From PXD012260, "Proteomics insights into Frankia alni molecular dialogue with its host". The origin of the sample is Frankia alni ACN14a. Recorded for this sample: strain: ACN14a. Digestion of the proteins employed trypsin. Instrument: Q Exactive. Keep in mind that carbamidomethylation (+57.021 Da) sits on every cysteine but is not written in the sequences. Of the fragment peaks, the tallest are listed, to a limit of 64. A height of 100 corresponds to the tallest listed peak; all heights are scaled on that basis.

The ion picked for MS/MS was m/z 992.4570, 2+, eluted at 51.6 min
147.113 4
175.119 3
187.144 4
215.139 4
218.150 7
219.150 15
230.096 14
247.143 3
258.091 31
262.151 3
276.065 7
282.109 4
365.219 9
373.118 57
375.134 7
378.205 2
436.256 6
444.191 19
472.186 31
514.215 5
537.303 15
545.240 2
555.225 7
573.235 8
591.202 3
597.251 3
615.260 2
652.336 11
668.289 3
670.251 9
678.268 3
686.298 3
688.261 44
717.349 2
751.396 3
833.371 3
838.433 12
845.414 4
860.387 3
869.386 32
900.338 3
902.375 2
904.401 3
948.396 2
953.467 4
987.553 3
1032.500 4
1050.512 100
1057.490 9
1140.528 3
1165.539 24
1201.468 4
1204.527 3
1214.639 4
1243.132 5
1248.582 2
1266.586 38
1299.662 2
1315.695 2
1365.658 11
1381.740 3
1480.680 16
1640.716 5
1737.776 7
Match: FVPCDVTDPDSVDTAFAK
Posterior probability: 99%
Modifications: only the fixed ones
Calculated mass: 1982.8932 Da
Mass error: +3.2 ppm
Cleavages seen: 16 of 17
Residues whose order the peaks leave open: F1-V2
Identified fragments: 1050.51 (y10); 373.12 (int(PCD)); 688.26 (int(PCDVTD)); 1266.59 (y12); 869.39 (y16^2); 472.19 (int(VPCD)); 258.09 (int(PC)); 1165.54 (y11); 1480.68 (y14); 537.30 (y5); 219.15 (a2); 230.10 (int(PC-CO)); 838.43 (y8); 1365.66 (y13); 652.34 (y6); 365.22 (y3); 573.24 (int(PCDVT)); 218.15 (y2); 276.07 (int(CD)); 375.13 (int(CDV)); 1737.78 (y16); 436.26 (y4); 514.22 (int(PDSVD)); 1640.72 (y15); 1032.50 (y10-H2O); 147.11 (y1); 953.47 (y9); 860.39 (y16-H2O^2); 247.14 (b2); 751.40 (y7); 615.26 (int(PDSVDT)); 1248.58 (y12-H2O)